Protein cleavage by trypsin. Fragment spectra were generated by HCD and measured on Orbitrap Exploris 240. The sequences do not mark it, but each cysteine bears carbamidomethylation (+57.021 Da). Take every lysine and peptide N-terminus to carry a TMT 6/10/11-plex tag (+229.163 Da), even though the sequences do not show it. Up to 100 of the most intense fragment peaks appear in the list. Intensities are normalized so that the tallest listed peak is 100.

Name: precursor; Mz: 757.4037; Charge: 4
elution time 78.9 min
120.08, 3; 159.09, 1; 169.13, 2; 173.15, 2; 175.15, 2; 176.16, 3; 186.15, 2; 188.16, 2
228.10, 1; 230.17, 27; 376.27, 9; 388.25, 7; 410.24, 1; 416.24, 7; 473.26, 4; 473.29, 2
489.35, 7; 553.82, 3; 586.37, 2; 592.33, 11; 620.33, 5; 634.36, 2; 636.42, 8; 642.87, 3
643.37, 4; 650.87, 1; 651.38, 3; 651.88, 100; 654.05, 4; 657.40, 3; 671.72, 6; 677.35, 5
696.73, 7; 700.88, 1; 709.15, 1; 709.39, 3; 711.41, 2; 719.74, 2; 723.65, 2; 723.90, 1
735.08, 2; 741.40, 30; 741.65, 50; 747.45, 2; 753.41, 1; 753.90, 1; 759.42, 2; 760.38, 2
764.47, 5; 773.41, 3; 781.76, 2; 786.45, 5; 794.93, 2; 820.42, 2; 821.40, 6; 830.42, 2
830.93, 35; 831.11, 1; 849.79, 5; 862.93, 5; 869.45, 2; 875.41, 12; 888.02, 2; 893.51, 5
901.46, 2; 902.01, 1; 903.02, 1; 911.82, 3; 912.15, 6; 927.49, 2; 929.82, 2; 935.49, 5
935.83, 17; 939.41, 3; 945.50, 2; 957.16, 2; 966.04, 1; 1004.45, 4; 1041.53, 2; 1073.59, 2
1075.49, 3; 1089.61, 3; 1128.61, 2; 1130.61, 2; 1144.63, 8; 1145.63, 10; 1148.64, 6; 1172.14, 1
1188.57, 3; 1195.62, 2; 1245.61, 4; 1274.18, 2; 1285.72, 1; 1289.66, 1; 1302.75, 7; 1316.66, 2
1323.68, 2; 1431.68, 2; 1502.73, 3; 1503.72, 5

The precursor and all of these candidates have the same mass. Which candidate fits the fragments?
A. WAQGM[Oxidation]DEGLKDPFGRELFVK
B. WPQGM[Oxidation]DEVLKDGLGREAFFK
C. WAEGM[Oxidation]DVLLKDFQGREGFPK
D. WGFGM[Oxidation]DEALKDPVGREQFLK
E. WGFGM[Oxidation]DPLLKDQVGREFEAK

D = WGFGM[Oxidation]DEALKDPVGREQFLK. For the b and y ions, the match counts are 2 for A, 3 for B, 2 for C, 17 for D and 7 for E.

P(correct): 99%
Peak identities: 376.27 = y1; 489.35 = y2; 636.42 = y3; 764.47 = y4; 893.51 = y5; 553.82 = y7(2+); 1302.75 = y9; 651.88 = y9(2+); 709.39 = y10(2+); 888.02 = y11(2+); 696.73 = y14(3+); 735.08 = y15(3+); 416.24 = b1; 473.26 = b2; 620.33 = b3; 677.35 = b4; 939.41 = b6; 862.93 = b11(2+); 747.45 = y4-NH3; 1089.61 = y7-NH3; 1285.72 = y9-NH3; 642.87 = y9-H2O(2+); 643.37 = y9-NH3(2+); 700.88 = y10-NH3(2+); 1195.62 = y17-NH3(2+); 760.38 = b5-CH4SO; 875.41 = b6-CH4SO; 1004.45 = b7-CH4SO; 1075.49 = b8-CH4SO; 1188.57 = b9-CH4SO; 388.25 = a1; 592.33 = a3; 741.40 = precursor-CH4SO(4+); 410.24 = internal-PVGR; 586.37 = internal-LKD; 657.40 = internal-ALKD; 120.08 = imm(F); 159.09 = imm(W); 230.17 = cleaved tag; 741.65 = precursor-CH4SO(4+) M+1